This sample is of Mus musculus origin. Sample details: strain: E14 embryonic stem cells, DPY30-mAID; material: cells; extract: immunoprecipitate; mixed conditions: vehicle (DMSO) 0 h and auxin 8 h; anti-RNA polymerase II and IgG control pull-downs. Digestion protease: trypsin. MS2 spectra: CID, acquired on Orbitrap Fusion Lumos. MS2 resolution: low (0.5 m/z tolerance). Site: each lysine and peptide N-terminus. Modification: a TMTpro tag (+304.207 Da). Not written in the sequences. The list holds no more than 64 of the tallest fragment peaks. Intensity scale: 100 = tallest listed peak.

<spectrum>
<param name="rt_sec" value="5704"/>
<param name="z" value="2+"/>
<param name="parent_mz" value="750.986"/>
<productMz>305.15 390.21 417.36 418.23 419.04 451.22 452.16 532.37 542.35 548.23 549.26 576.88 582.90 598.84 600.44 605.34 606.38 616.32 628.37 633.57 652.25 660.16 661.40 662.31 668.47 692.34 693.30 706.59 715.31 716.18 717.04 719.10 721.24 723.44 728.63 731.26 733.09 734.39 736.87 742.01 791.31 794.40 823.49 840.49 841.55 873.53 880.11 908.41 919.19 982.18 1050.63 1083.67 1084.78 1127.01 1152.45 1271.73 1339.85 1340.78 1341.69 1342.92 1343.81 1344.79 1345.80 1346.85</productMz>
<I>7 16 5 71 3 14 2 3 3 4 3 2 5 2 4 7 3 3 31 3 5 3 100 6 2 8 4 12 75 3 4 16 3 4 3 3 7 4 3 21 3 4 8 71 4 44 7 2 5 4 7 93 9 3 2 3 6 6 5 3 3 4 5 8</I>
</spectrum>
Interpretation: LPLPDPLK
Match probability: 80%
Also possible: none of these, 20%
Neutral mass: 1499.957 Da
What each peak is: [(451.22, "y(1) +K"), (661.40, "y(3) +PL"), (873.53, "y(5) +PD"), (1083.67, "y(7) +PL"), (542.35, "y(7)²⁺"), (418.23, "b(1) +L"), (628.37, "b(3) +PL"), (840.49, "b(5) +PD"), (1050.63, "b(7) +PL"), (823.49, "b(5)-NH3"), (390.21, "a(1)"), (600.44, "a(3)"), (742.01, "prec-H2O²⁺"), (419.04, "b(1) 13C"), (452.16, "y(1) 13C"), (662.31, "y(3) 13C"), (841.55, "b(5) 13C"), (1084.78, "y(7) 13C")]